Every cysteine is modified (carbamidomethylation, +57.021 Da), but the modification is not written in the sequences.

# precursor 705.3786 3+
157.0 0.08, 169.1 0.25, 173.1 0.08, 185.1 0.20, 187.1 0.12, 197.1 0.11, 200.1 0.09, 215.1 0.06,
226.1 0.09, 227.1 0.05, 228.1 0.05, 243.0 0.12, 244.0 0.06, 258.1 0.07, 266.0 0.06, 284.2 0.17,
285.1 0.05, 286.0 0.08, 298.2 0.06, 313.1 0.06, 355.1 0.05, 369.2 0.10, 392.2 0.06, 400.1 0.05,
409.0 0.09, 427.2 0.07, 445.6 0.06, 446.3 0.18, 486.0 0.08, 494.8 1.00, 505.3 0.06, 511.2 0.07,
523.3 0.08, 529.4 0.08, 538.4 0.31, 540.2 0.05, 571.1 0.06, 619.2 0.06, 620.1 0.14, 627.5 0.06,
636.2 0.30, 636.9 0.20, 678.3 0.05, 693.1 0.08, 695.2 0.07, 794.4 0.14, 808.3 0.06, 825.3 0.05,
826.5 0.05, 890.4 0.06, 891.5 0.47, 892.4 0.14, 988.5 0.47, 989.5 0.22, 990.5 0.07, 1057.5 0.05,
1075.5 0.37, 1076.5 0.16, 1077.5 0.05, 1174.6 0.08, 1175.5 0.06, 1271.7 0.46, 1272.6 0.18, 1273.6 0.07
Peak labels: 185.1 = y1 +R(+10.01), 369.2 = y3 +PS, 505.3 = y4 +K(+8.01), 794.4 = y7 +STT, 891.5 = y8 +P, 446.3 = y8++, 988.5 = y9 +P, 494.8 = y9++, 1075.5 = y10 +S, 538.4 = y10++, 1174.6 = y11 +V, 1271.7 = y12 +P, 636.2 = y12++, 693.1 = y13++ +I, 173.1 = b2 +DG, 286.0 = b3 +L, 400.1 = b4 +N, 1057.5 = y10-H2O, 627.5 = y12-H2O++, 825.3 = b8-H2O, 258.1 = a3, 892.4 = y8 M+1, 989.5 = y9 M+1, 1076.5 = y10 M+1, 1175.5 = y11 M+1, 1272.6 = y12 M+1
Rank 1: DGLNQTTIPVSPPSTTK(+8.01)PSR(+10.01) [99%]
PTMs: a heavy SILAC label on K17 and a heavy SILAC label on R20; Molecular formula: C77[13C]12H150N20[15N]6O32; Calculated monoisotopic mass: 2113.1134 Da; Error: +0.3 ppm; Matched intensity: 63%; Bonds covered: 13 of 19; Source protein: La-related protein 4 (LARP4, Q71RC2); Residues: 573-592

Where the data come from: This one is from Homo sapiens. Instrument: Orbitrap Fusion. Fragment tolerance: 0.5 m/z.